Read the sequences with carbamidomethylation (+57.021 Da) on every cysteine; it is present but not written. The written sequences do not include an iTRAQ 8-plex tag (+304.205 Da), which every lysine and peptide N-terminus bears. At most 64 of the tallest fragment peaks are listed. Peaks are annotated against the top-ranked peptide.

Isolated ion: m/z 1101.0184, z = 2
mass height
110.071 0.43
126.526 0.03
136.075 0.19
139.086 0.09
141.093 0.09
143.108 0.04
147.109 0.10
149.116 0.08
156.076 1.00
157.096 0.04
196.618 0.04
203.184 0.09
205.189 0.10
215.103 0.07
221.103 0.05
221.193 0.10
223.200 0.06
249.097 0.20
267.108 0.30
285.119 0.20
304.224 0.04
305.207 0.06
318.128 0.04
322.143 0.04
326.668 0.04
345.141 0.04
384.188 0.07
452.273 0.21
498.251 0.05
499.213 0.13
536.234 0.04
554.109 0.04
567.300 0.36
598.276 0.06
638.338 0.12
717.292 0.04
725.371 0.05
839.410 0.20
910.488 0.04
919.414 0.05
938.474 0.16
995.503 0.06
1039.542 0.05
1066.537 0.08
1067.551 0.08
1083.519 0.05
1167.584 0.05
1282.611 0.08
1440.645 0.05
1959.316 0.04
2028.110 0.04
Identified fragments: 156.076 -> y1; 285.119 -> y2; 384.188 -> y3; 499.213 -> y4; 598.276 -> y5; 919.414 -> y8; 452.273 -> b1; 567.300 -> b2; 638.338 -> b3; 725.371 -> b4; 839.410 -> b5; 938.474 -> b6; 995.503 -> b7; 1066.537 -> b8; 1167.584 -> b9; 1282.611 -> b10; 267.108 -> y2-H2O; 910.488 -> a6; 157.096 -> internal VG; 215.103 -> internal VD; 318.128 -> internal TDT; 110.071 -> immonium H; 136.075 -> immonium Y; 305.207 -> intact tag
What it could be:
1. FDASNVGATDTGYVDVEH | 0.99
Modifications: only the fixed ones
Matched intensity: 70%
Peptide ends: one end was not made by the enzyme

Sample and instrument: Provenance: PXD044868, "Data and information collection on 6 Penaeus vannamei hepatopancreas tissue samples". This sample is of Penaeus vannamei origin. The peptides come from proteins digested with trypsin. The measurements were made on Q Exactive HF.